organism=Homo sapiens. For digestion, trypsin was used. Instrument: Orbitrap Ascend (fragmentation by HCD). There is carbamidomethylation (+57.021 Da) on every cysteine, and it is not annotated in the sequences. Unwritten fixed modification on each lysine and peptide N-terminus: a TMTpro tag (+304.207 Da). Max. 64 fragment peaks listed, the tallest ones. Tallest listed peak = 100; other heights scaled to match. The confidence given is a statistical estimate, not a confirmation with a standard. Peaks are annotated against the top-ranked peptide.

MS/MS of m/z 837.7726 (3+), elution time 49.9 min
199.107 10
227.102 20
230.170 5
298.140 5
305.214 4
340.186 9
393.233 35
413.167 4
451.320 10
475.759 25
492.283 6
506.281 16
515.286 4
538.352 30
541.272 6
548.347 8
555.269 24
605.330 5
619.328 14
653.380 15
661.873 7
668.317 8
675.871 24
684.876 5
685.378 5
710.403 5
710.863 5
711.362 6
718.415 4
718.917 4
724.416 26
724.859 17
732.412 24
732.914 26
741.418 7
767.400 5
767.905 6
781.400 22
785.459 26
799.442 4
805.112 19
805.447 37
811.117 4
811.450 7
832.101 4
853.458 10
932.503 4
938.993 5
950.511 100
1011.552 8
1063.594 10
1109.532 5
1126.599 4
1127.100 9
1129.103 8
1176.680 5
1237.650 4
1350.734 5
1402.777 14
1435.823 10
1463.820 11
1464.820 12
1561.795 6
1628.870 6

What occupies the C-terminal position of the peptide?
K, that is, lysine.

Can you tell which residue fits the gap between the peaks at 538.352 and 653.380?
The residue mass of aspartate (D) is 115.027, which matches the gap of 115.028.

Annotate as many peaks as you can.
[(451.320, "y1 +K"), (538.352, "y2 +S"), (653.380, "y3 +D"), (724.416, "y4 +A"), (853.458, "y5 +E"), (950.511, "y6 +P"), (475.759, "y6++"), (1063.594, "y7 +L"), (1176.680, "y8 +L"), (1402.777, "y10 +PE"), (1628.870, "y12 +PE"), (548.347, "b2 +SR"), (1109.532, "b7"), (555.269, "b7++"), (668.317, "b9++ +PE"), (724.859, "b10++ +L"), (1561.795, "b11 +L"), (781.400, "b11++"), (932.503, "y6-H2O"), (785.459, "b5-H3PO4"), (393.233, "b5-H3PO4++"), (1011.552, "b7-H3PO4"), (506.281, "b7-H3PO4++"), (1237.650, "b9-H3PO4"), (619.328, "b9-H3PO4++"), (1350.734, "b10-H3PO4"), (675.871, "b10-H3PO4++"), (1463.820, "b11-H3PO4"), (732.412, "b11-H3PO4++"), (805.112, "prec-H3PO4+++"), (832.101, "prec-NH3+++"), (199.107, "PE-CO internal"), (227.102, "PE internal"), (298.140, "PEA internal"), (340.186, "PEL internal"), (413.167, "PEAD internal"), (305.214, "tag ion"), (732.914, "b11-H3PO4++ isotope"), (805.447, "prec-H3PO4+++ isotope"), (1464.820, "b11-H3PO4 isotope")]

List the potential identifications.
SRPAS[Phospho]PEPELLPEADSK
Match confidence: confident, 99%

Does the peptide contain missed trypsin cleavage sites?
No, none.

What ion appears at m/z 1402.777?
The ion at m/z 1402.777 is y10, corresponding to the last 10 residues (PELLPEADSK), charge 1+.

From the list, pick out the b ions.
b2, b7, b9, b10 and b11.

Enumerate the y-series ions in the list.
y1, y2, y3, y4, y5, y6, y7, y8, y10 and y12.